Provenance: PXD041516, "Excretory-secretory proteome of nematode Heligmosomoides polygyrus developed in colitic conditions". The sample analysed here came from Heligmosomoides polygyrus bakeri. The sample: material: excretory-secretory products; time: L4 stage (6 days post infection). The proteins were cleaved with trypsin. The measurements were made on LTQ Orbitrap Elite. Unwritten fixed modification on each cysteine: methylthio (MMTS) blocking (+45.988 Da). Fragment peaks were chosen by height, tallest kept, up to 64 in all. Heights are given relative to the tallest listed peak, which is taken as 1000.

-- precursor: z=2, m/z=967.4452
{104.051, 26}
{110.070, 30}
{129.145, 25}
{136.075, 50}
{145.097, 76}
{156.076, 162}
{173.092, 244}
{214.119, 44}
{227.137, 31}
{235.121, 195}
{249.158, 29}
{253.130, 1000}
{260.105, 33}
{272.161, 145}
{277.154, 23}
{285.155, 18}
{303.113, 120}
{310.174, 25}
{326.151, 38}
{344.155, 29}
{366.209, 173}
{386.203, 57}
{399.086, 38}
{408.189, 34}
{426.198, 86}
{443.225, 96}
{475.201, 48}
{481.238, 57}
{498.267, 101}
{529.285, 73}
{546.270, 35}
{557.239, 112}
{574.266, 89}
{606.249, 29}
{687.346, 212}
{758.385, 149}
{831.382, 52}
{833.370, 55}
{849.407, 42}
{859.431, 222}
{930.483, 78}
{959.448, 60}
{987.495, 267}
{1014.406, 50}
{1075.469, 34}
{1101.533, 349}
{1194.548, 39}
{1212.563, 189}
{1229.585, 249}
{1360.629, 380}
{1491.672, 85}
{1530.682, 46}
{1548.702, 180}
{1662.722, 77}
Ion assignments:
156.076  y1
253.130  y2
366.209  y3
529.285  y4
687.346  y6
758.385  y7
859.431  y8
987.495  y10
1101.533  y11
1229.585  y12
1360.629  y13
1491.672  y14
1548.702  y15
1662.722  y16
173.092  b2
272.161  b3
386.203  b4
443.225  b5
574.266  b6
833.370  b8
1075.469  b11
235.121  y2-H2O
1212.563  y12-NH3
1530.682  y15-H2O
426.198  b5-NH3
557.239  b6-NH3
145.097  a2
546.270  a6
214.119  internal VN
249.158  internal YL-CO
260.105  internal MQ
277.154  internal YL
285.155  internal AVN
303.113  internal NGM
344.155  internal NGAT
104.051  M immonium
110.070  H immonium
136.075  Y immonium
Rank 1: TAVNGMMQNGATAGTYLPH
Certainty: confident
Formula: C81H128N24O27S2
Precursor error: -3.3 ppm
Backbone bonds with an ion: 15 of 18
Neutral mass: 1932.876 Da
Termini: one end was not made by the enzyme
Residues the ladder does not order: T1-A2, G10-A11, G14-T15